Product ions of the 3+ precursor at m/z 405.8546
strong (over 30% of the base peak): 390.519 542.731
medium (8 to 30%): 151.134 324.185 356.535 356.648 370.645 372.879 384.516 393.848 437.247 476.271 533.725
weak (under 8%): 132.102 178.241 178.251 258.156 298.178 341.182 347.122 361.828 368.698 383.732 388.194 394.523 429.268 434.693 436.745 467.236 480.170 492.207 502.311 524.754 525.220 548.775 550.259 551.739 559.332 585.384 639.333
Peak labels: 542.73 -> b9++ | 533.73 -> b9-H2O++ | 476.27 -> b4 | 551.74 -> y9++ | 132.10 -> y1
Plausible peptides:
1. LHPQENDCFI, 55%
Neutral mass: 1214.542 Da

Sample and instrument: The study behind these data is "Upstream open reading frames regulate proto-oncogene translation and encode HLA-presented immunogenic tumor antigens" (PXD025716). Origin (species): Homo sapiens. HLA class I immunoaffinity purification with pan-HLA antibody W6/32 from CD34-enriched progenitor cells; peptides separated on 25 cm PepMap nano-LC column, 90 min gradient, Orbitrap Fusion Lumos, data-dependent top-speed CID, m/z 400–650. Was there a digestion step? No, the peptides were measured without protease treatment. Fragmentation was done with CID.